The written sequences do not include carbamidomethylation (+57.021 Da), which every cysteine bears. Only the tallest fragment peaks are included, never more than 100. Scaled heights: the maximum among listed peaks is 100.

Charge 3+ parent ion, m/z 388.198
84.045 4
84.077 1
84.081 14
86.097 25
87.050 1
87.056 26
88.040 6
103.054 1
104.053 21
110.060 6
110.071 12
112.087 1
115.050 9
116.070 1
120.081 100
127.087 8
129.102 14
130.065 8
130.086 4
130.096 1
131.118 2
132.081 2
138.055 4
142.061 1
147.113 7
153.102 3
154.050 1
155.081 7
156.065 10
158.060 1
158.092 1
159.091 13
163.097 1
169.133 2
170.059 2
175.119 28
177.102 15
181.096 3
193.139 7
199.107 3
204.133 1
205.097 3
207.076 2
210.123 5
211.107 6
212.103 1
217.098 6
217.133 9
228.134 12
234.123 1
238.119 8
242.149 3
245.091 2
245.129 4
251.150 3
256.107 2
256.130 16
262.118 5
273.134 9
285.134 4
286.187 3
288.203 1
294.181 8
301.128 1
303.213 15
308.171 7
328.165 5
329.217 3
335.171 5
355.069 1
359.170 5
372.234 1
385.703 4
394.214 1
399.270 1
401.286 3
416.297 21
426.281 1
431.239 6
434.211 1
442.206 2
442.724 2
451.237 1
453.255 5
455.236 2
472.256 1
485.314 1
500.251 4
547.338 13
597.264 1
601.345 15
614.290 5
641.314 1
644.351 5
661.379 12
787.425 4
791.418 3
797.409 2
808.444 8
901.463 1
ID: GGFNWGLHFK [99%]
PTMs: none
Explained intensity: 43%
Backbone bonds with an ion: 7 of 9
Neutral mass: 1161.572 Da
Order taken from the database: G6-L7
Identified fragments:
84.081: imm(K-NH3)
86.097: imm(L/I)
87.056: a2+
110.071: imm(H)
115.050: b2+
120.081: imm(F)
129.102: y1-H2O+
130.086: y1-NH3+
147.113: y1+
159.091: imm(W)
234.123: a3+
262.118: b3+
294.181: y2+
308.171: GLH internal
385.703: y6-NH3++
394.214: y6++
431.239: y3+
442.724: y7-NH3++
451.237: y7++
455.236: GLHF internal
601.345: y5+
787.425: y6+
901.463: y7+

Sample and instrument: Species in the dataset: Aedes aegypti and Dengue virus. Protease: trypsin.